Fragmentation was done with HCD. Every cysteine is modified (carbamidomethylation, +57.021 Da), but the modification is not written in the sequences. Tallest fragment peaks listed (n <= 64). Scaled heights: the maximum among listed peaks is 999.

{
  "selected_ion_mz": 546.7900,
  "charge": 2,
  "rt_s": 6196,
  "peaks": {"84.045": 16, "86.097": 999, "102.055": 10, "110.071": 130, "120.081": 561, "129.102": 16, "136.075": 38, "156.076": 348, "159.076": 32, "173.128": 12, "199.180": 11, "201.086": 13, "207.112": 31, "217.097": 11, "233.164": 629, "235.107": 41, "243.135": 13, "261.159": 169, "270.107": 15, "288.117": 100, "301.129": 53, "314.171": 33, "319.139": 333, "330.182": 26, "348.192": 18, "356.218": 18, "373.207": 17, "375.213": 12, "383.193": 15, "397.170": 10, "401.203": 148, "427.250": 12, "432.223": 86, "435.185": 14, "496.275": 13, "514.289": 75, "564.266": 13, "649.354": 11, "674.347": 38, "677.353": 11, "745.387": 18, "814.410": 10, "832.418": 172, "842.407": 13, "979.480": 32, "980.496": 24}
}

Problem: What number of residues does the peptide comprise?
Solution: The peptide has 9 residues.

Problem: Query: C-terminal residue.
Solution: Histidine, H.

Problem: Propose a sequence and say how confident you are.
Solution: IFSAEIIYH (almost certain, 99%)

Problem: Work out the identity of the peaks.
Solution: 84.045 is Imm-E-18, 86.097 is Imm-L/I, 102.055 is Imm-E, 110.071 is Imm-H, 120.081 is Imm-F, 136.075 is Imm-Y, 156.076 is y1, 159.076 is int. SA, 201.086 is int. AE, 207.112 is int. FS-28, 217.097 is int. FS-18, 233.164 is a2, 235.107 is int. FS, 243.135 is int. EI, 261.159 is b2, 270.107 is int. SAE-18, 288.117 is int. SAE, 301.129 is y2-18, 314.171 is int. AEI, 319.139 is y2, 330.182 is b3-18, 348.192 is b3, 356.218 is int. EII, 401.203 is int. SAEI, 432.223 is y3, 435.185 is int. FSAE, 674.347 is y5, 745.387 is y6, 814.410 is y7-18, 832.418 is y7, 979.480 is y8

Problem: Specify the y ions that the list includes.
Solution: y1, y2, y3, y5, y6, y7 and y8.

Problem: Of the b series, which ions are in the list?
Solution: b2 and b3.

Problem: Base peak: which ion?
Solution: m/z 86.097 is Imm-L/I: the immonium ion of leucine or isoleucine.